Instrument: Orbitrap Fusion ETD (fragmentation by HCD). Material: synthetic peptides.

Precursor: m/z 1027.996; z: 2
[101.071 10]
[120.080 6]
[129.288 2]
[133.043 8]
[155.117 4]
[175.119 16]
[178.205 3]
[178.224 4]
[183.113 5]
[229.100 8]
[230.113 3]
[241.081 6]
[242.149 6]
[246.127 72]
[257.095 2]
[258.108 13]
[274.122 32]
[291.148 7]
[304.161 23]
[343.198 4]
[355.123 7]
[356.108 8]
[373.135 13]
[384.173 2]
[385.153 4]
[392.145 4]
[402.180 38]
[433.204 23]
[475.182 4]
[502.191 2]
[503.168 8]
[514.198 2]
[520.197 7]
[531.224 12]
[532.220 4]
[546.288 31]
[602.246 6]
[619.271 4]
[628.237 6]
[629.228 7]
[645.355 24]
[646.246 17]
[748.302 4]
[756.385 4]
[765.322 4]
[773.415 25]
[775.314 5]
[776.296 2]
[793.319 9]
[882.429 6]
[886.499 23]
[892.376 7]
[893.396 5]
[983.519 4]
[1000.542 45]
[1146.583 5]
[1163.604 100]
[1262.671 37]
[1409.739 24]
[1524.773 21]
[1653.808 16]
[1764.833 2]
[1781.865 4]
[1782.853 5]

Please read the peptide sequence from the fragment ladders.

The precursor sits at m/z 1027.996 with charge 2+, so the neutral mass is 2053.977 Da.

y series, read from the C-terminus, beginning at water plus a proton (19.018):
y1 175.119: +156.101 = R
y2 304.161: +129.042 = E
y3 433.204: +129.043 = E
y4 546.288: +113.084 = L/I
y5 645.355: +99.067 = V
y6 773.415: +128.060 = Q
y7 886.499: +113.084 = L/I
y8 1000.542: +114.043 = N
y9 1163.604: +163.062 = Y
y10 1262.671: +99.067 = V
y11 1409.739: +147.068 = F
y12 1524.773: +115.034 = D
y13 1653.808: +129.035 = E
y14 1781.865: +128.057 = Q
The last y ion falls 273.12 short of MH+, which corresponds to possibly C(+57.02) + L/I, or S + W

b ions: N-terminus first, starting mass one proton (1.007):
b2 274.122: +273.115 = possibly C(+57.02) + L/I, or S + W
b3 402.180: +128.058 = Q
b4 531.224: +129.044 = E
b5 646.246: +115.022 = D
b6 793.319: +147.073 = F

These singly charged ions give only part of the sequence: (273.115 Da)QEDFVYNLQVLEER. Read L as L or I.

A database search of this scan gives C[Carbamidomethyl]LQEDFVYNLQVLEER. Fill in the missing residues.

Gap 273.115 -> C[Carbamidomethyl]L (273.115)
The whole peptide comes to 2053.978 Da, against 2053.977 measured.

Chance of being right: 99%
Fragment matches:
ion	m/z
Q immonium	101.071
F immonium	120.080
a1	133.043
y1	175.119
internal-QE-28	230.113
internal-LQ	242.149
a2	246.127
internal-QE	258.108
b2	274.122
y2	304.161
internal-QED-18	355.123
internal-QED	373.135
b3-18	384.173
b3-17	385.153
internal-EDF	392.145
b3	402.180
y3	433.204
b4-17	514.198
internal-QEDF	520.197
b4	531.224
b4 iso1	532.220
y4	546.288
b5-18	628.237
b5-17	629.228
y5	645.355
b5	646.246
y6-17	756.385
a6	765.322
y6	773.415
b6-18	775.314
b6-17	776.296
b6	793.319
y14-18^2	882.429
y7	886.499
y8-17	983.519
y8	1000.542
y9-17	1146.583
y9	1163.604
y10	1262.671
y11	1409.739
y12	1524.773
y13	1653.808
y14-17	1764.833
y14	1781.865
y14 iso1	1782.853